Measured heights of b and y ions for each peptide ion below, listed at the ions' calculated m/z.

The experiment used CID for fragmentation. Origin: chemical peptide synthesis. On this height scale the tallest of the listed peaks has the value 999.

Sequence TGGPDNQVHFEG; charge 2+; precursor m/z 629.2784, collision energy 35
205.082 10 y_2
216.098 20 b_3
313.151 33 b_4
352.150 144 y_3
428.178 208 b_5
473.207 25 y_8++
489.209 613 y_4
521.733 754 y_9++
527.241 213 b_10++
542.221 185 b_6
550.244 999 y_10++
578.755 117 y_11++
588.278 333 y_5
591.762 990 b_11++
670.279 78 b_7
716.336 179 y_6
769.348 165 b_8
830.379 361 y_7
906.406 222 b_9
945.406 40 y_8
1042.459 64 y_9
1053.475 108 b_10
1099.480 39 y_10
1156.502 9 y_11

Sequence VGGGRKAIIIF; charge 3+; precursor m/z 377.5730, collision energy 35
157.097 9 b_2
166.086 169 y_1
214.119 2 b_3
214.124 2 b_5++
271.140 1 b_4
278.172 1 b_6++
279.170 14 y_2
313.690 101 b_7++
352.739 1 y_6++
370.232 7 b_8++
392.254 2 y_3
426.774 73 b_9++
427.241 31 b_5
430.789 1 y_7++
459.300 1 y_8++
483.316 999 b_10++
487.811 62 y_9++
516.322 143 y_10++
555.336 1 b_6
576.376 1 y_5
626.373 2 b_7
739.457 14 b_8
852.541 5 b_9

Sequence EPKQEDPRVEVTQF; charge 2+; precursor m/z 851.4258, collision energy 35
294.145 9 y_2
355.198 6 b_3
395.193 19 y_3
483.256 16 b_4
488.267 1 y_8++
494.261 8 y_4
604.799 2 b_10++
612.299 10 b_5
623.304 11 y_5
654.333 2 b_11++
674.331 10 y_11++
704.857 24 b_12++
722.372 5 y_6
727.326 196 b_6
738.378 235 y_12++
768.886 44 b_13++
786.904 317 y_13++
824.378 7 b_7
878.473 3 y_7
975.526 999 y_8
980.480 2 b_8
1079.548 6 b_9
1090.553 33 y_9
1208.591 7 b_10
1219.595 20 y_10
1307.659 14 b_11
1347.654 31 y_11
1408.707 3 b_12
1475.749 2 y_12
1536.765 1 b_13

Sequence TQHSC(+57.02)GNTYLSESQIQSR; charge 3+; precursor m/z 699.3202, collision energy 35
230.114 23 b_2
262.151 333 y_2
316.180 14 y_5++
336.132 2 b_6++
359.696 34 y_6++
367.172 76 b_3
390.210 459 y_3
393.153 3 b_7++
424.217 61 y_7++
443.677 20 b_8++
454.204 27 b_4
467.733 213 y_8++
503.294 555 y_4
524.275 127 y_9++
525.209 262 b_9++
581.751 446 b_10++
605.807 61 y_10++
614.235 114 b_5
625.267 205 b_11++
631.352 313 y_5
656.331 72 y_11++
671.257 225 b_6
689.788 559 b_12++
713.352 7 y_12++
718.384 718 y_6
733.304 239 b_13++
741.863 53 y_13++
785.299 50 b_7
797.334 580 b_14++
847.427 303 y_7
853.876 877 b_15++
865.394 62 y_15++
886.347 77 b_8
917.905 999 b_16++
934.459 859 y_8
961.421 288 b_17++
1047.543 245 y_9
1049.411 183 b_9
1162.495 174 b_10
1210.606 35 y_10
1249.527 62 b_11
1378.569 10 b_12
1465.601 5 b_13

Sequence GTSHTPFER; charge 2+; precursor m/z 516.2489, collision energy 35
159.076 7 b_2
175.119 76 y_1
192.087 3 b_4++
242.611 7 b_5++
246.108 4 b_3
291.138 1 b_6++
304.162 25 y_2
325.169 2 y_5++
364.672 4 b_7++
383.167 128 b_4
393.698 506 y_6++
429.193 98 b_8++
437.214 303 y_7++
451.230 22 y_3
484.215 408 b_5
487.738 56 y_8++
548.283 999 y_4
581.268 3 b_6
649.330 615 y_5
728.336 13 b_7
786.389 105 y_6
857.379 82 b_8
873.421 58 y_7
974.469 1 y_8

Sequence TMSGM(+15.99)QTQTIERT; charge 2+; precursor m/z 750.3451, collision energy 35
233.095 35 b_2
276.167 209 y_2
320.127 27 b_3
374.203 3 y_6++
377.149 76 b_4
405.209 482 y_3
518.293 320 y_4
524.184 32 b_5
562.274 86 y_9++
590.785 57 y_10++
619.341 733 y_5
634.301 999 y_11++
652.243 95 b_6
690.816 880 b_12++
699.821 169 y_12++
753.291 7 b_7
848.447 488 y_7
881.349 152 b_8
976.506 327 y_8
982.397 79 b_9
1095.481 158 b_10
1123.541 87 y_9
1180.563 206 y_10
1224.524 106 b_11
1267.595 364 y_11
1380.625 1 b_12
1398.635 1 y_12

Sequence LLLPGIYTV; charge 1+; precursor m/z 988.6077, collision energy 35
340.259 1 b_3
382.197 8 y_3
437.312 1 b_4
494.334 48 b_5
495.281 4 y_4
552.303 2 y_5
607.418 177 b_6
649.356 999 y_6
762.440 247 y_7
770.481 220 b_7
871.529 159 b_8
875.524 2 y_8

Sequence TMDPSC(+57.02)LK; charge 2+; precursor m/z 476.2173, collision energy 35
147.113 3 y_1
233.095 246 b_2
254.133 1 y_4++
260.197 5 y_2
302.660 5 y_5++
348.122 245 b_3
360.173 17 y_6++
420.228 5 y_3
425.694 17 y_7++
507.260 9 y_4
532.207 3 b_5
604.312 390 y_5
692.238 8 b_6
719.339 999 y_6
805.322 13 b_7
850.380 11 y_7

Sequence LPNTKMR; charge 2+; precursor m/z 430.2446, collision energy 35
175.119 24 y_1
211.144 34 b_2
268.155 5 y_4++
306.159 34 y_2
325.176 127 y_5++
325.187 127 b_3
343.189 15 b_6++
373.703 999 y_6++
434.254 13 y_3
535.302 76 y_4
554.330 23 b_5
649.345 163 y_5
685.370 19 b_6
746.398 50 y_6

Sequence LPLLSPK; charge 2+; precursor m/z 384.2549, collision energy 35
147.113 5 y_1
211.144 99 b_2
244.166 13 y_2
279.186 18 y_5++
324.228 34 b_3
327.713 999 y_6++
331.198 49 y_3
437.312 17 b_4
444.282 75 y_4
524.344 7 b_5
557.366 273 y_5
621.397 3 b_6
654.419 235 y_6

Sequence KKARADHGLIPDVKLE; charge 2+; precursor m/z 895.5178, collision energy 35
261.145 3 y_2
328.234 4 b_3
389.239 78 y_3
432.744 2 b_8++
484.335 25 b_4
488.308 226 y_4
489.286 40 b_9++
492.292 2 y_9++
545.828 44 b_10++
555.373 24 b_5
560.822 1 y_10++
594.354 10 b_11++
603.335 23 y_5
618.335 17 y_11++
651.867 55 b_12++
670.399 676 b_6
700.388 540 y_6
701.402 208 b_13++
765.449 205 b_14++
767.423 45 y_14++
807.458 130 b_7
813.472 693 y_7
821.991 754 b_15++
831.470 151 y_15++
864.480 59 b_8
926.556 18 y_8
977.564 156 b_9
983.577 52 y_9
1090.648 999 b_10
1120.636 528 y_10
1187.701 23 b_11
1235.663 7 y_11
1302.728 475 b_12
1306.700 22 y_12
1401.796 97 b_13
1462.801 10 y_13
1529.891 6 b_14
1533.838 14 y_14
1642.975 1 b_15
1661.933 5 y_15